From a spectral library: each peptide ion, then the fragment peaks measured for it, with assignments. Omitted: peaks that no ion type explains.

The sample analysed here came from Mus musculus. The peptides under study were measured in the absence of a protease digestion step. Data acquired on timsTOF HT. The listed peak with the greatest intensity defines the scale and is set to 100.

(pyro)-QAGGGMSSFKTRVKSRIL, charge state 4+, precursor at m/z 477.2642
431.746 7 y16^4+
445.620 11 y11^3+
472.756 10 prec-18^4+
474.622 10 y12^3+
518.303 31 y13^3+
537.313 53 y14^3+
550.868 10 y9^2+
556.323 58 y15^3+
575.328 93 y16^3+
624.404 31 y10^2+
667.917 7 y11^2+
702.431 15 y12-18^2+
711.432 100 y12^2+
715.481 9 y6
Match confidence: very strong, 99%

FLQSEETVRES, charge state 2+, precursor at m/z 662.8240
233.162 29 a2
389.220 32 b3
391.194 19 y3
460.207 5 y8-17^2+
473.233 5 y4-17
490.264 10 y4
523.742 54 y9-18^2+
524.236 16 y9-17^2+
532.750 21 y9^2+
580.282 10 y10-18^2+
580.781 15 y10-17^2+
589.291 25 y10^2+
591.312 49 y5
605.295 7 b5
654.313 15 prec-17^2+
702.339 6 y6-18
720.350 28 y6
831.383 5 y7-18
849.392 18 y7
936.426 100 y8
1064.481 37 y9
1160.559 6 y10-17
Match confidence: very strong, 99%

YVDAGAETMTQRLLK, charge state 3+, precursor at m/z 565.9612
235.143 18 a2
260.193 6 y2
378.168 9 b3
495.796 6 y8^2+
529.383 11 y4
560.316 11 y9^2+
586.825 6 y10-18^2+
595.838 5 y10^2+
624.344 33 y11^2+
651.348 5 y12-17^2+
659.863 36 y12^2+
708.371 6 y13-18^2+
717.376 100 y13^2+
758.495 19 y6
766.908 18 y14^2+
889.522 6 y7
990.578 12 y8
1119.623 7 y9
Match confidence: very strong, 99%

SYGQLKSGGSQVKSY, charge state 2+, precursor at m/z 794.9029
223.105 9 a2
251.105 10 b2
397.209 13 y3
478.264 9 y4-18
483.245 19 b10^2+
496.274 16 y4
531.251 19 b5-18
547.267 11 b11^2+
660.844 17 b13^2+
669.858 34 y13^2+
704.365 100 b14^2+
764.396 16 b7
786.396 27 prec-17^2+
878.436 21 b9
912.436 11 y9
Match confidence: very strong, 99%